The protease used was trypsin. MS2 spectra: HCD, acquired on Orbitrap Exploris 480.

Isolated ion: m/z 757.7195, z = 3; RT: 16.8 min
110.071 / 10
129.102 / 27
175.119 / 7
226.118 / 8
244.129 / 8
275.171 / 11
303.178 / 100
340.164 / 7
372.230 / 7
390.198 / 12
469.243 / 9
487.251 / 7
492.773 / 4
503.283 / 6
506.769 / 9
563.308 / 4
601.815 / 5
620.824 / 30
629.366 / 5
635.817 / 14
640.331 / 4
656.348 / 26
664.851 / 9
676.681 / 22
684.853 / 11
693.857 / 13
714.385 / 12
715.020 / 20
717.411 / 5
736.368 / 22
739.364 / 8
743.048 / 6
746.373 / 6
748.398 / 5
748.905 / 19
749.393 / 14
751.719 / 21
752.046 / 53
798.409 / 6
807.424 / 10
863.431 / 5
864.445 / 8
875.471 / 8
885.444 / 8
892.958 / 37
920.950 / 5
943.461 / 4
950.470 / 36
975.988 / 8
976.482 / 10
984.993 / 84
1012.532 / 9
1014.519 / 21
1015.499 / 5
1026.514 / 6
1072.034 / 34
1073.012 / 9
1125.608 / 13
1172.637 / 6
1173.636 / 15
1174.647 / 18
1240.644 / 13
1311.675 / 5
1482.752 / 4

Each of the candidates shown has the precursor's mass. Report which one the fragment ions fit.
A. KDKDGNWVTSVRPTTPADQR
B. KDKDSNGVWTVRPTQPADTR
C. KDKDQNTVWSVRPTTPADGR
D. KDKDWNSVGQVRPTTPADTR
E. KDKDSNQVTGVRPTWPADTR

A, namely KDKDGNWVTSVRPTTPADQR.

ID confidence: 99%
Fragment assignments:
303.178  y2
984.993  b18^2
752.046  precursor-17^3
892.958  y16^2
950.470  y17^2
1072.034  y19^2
676.681  y18^3
751.719  precursor-18^3
1014.519  y18^2
715.020  y19^3
693.857  b12^2
714.385  y13^2
684.853  b12-18^2
807.424  y14^2
976.482  b18-17^2
469.243  b4-18
664.851  y12^2
885.444  y8
226.118  b2-18
864.445  y15^2
244.129  b2
975.988  b18-18^2
175.119  y1
487.251  b4
1311.675  y12-17
943.461  b8